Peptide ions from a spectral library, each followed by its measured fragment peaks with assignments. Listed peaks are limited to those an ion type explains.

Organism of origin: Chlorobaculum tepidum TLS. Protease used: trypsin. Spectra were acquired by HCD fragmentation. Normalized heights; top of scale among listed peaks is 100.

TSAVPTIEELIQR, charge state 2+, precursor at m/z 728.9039
* 181.097|2 (PT-H2O internal)
* 187.144|3 (TI-CO internal)
* 189.087|4 (b2)
* 199.107|4 (PT internal)
* 215.139|2 (TI internal)
* 242.113|35 (b3-H2O)
* 242.150|3 (IQ internal)
* 260.124|23 (b3)
* 268.165|4 (AVP internal)
* 331.198|9 (a4)
* 359.193|4 (b4)
* 529.346|4 (y4)
* 549.813|9 (y9++)
* 658.389|8 (y5)
* 787.429|5 (y6)
* 900.516|10 (y7)
* 1001.560|7 (y8)
* 1080.599|4 (y9-H2O)
* 1098.616|100 (y9)
* 1197.684|4 (y10)
* 1268.713|3 (y11)
Conf.: very high, 99%

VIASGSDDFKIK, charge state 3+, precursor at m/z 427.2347
* 185.165|100 (a2)
* 213.160|22 (b2)
* 242.186|6 (y2-H2O)
* 260.197|35 (y2)
* 318.093|9 (SDD internal)
* 375.115|7 (GSDD internal)
* 388.292|14 (y3)
* 417.722|6 (y7-H2O++)
* 455.237|11 (y8++)
* 489.748|6 (y9-H2O++)
* 498.753|13 (y9++)
* 535.361|22 (y4)
* 650.387|17 (y5)
* 765.414|20 (y6)
* 852.445|19 (y7)
* 909.467|37 (y8)
* 996.499|21 (y9)
Conf.: very high, 99%

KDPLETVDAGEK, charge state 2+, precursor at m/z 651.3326
* 183.149|33 (PL-CO internal)
* 185.092|8 (DP-CO internal)
* 187.071|9 (DA internal)
* 211.144|17 (PL internal)
* 213.087|7 (DP internal)
* 226.118|37 (b2-H2O)
* 227.103|14 (b2-NH3)
* 244.129|30 (b2)
* 258.144|6 (y2-H2O)
* 333.176|15 (y3)
* 340.186|14 (PLE internal)
* 404.214|35 (y4)
* 441.237|8 (PLET internal)
* 519.242|19 (y5)
* 529.772|46 (y10++)
* 618.305|10 (y6)
* 655.329|8 (PLETVD internal)
* 719.357|42 (y7)
* 830.389|19 (y8-H2O)
* 848.400|57 (y8)
* 898.452|8 (b8)
* 961.482|33 (y9)
* 1040.527|10 (y10-H2O)
* 1058.535|100 (y10)
* 1173.562|21 (y11)
Conf.: very high, 99%

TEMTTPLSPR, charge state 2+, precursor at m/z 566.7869
* 185.092|13 (SP internal)
* 201.124|3 (LS internal)
* 203.103|62 (a2)
* 205.101|3 (MT-CO internal)
* 211.145|4 (PL internal)
* 213.087|3 (b2-H2O)
* 215.085|4 (MT-H2O internal)
* 231.098|88 (b2)
* 233.096|7 (MT internal)
* 255.145|8 (y2-NH3)
* 272.172|10 (y2)
* 285.174|12 (y5++)
* 298.176|4 (PLS internal)
* 326.692|7 (y6-H2O++)
* 335.698|4 (y6++)
* 342.177|3 (y3-NH3)
* 344.127|4 (b3-H2O)
* 359.205|8 (y3)
* 362.139|5 (b3)
* 442.736|3 (y8-H2O++)
* 445.175|5 (b4-H2O)
* 472.287|5 (y4)
* 546.222|5 (b5-H2O)
* 552.315|5 (y5-NH3)
* 569.341|100 (y5)
* 652.376|3 (y6-H2O)
* 670.389|45 (y6)
* 771.435|70 (y7)
* 884.464|6 (y8-H2O)
* 902.476|87 (y8)
* 1031.521|3 (y9)
Conf.: very high, 99%